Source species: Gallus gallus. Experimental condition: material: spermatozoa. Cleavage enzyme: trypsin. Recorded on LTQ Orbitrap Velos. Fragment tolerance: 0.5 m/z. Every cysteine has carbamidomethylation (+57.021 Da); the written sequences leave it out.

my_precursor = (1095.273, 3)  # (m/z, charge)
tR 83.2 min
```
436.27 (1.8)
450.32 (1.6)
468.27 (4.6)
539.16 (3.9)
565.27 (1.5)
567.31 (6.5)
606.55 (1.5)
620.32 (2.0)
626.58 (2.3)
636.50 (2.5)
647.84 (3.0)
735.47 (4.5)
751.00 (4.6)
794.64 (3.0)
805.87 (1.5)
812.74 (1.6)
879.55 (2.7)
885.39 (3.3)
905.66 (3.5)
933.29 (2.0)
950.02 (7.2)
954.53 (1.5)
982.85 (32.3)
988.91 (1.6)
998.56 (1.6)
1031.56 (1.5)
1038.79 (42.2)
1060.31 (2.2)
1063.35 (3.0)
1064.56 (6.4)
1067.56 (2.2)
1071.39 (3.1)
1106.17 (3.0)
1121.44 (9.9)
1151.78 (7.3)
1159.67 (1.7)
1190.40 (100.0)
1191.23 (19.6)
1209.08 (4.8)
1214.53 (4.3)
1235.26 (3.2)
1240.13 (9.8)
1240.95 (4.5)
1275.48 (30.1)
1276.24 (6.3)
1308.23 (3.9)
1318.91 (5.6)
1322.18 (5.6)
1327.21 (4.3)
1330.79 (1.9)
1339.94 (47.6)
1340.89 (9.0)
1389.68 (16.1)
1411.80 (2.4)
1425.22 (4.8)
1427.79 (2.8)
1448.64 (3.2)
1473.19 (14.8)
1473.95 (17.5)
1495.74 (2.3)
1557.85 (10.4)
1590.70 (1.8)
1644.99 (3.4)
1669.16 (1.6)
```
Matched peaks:
436.27 → b(5)
735.47 → b(8)
950.02 → y(18)++
982.85 → y(30)+++
1038.79 → y(32)+++
1106.17 → y(22)++
1190.40 → y(24)++
1240.13 → y(25)++
1275.48 → y(26)++
1339.94 → y(27)++
1389.68 → y(28)++
1411.80 → b(31)-H2O++
1473.19 → y(30)++
1557.85 → y(32)++
Peptide call: VAPAPAVEAVPAAAAVAAAPVGTFTDIPISNIRR (0.90)
Formula: C148H243N41O43 | Explained intensity: 61% | Backbone bonds with an ion: 10 of 33 | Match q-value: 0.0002 | Neutral mass: 3282.797 Da